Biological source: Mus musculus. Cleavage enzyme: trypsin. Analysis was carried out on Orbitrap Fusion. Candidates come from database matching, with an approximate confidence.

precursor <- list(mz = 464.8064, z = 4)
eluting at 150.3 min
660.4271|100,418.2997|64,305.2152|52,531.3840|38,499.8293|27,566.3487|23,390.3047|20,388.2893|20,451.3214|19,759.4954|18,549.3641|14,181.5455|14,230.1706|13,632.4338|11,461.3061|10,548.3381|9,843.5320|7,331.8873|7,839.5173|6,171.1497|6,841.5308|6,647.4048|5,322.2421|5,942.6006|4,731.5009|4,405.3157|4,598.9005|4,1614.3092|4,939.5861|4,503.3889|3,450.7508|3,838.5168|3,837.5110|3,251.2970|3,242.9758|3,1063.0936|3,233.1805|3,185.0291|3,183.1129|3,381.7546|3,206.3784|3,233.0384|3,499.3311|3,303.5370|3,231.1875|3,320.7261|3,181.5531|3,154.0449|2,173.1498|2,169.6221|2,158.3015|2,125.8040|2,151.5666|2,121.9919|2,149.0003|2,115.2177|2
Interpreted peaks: 305.22 is intact tag | 390.30 is a1 | 418.30 is b1 | 451.32 is y1 | 499.83 is y3++ | 503.39 is a2 | 531.38 is b2 | 548.34 is y2-H2O | 549.36 is y4++ | 566.35 is y2 | 598.90 is y5++ | 632.43 is a3 | 647.40 is int(VK(tmtpro)D) | 660.43 is b3 | 731.50 is a4 | 759.50 is b4
Likeliest peptide: (tmtpro)-ILEVVK(tmtpro)DK(tmtpro)
Conf.: 0.99
Competing matches: -
Modifications: a TMTpro tag on the N-terminus, a TMTpro tag on K6 and a TMTpro tag on K8
Theoretical neutral mass: 1855.1964 Da
Mass error: +0.0 ppm
Intensity explained: 70%
Backbone bonds with an ion: 7 of 7
Protein: Cytochrome c oxidase subunit 5A, mitochondrial (Cox5a, P12787)
Position in protein: 104-111
Species: Mus musculus
Measured neutral mass: 1855.196 Da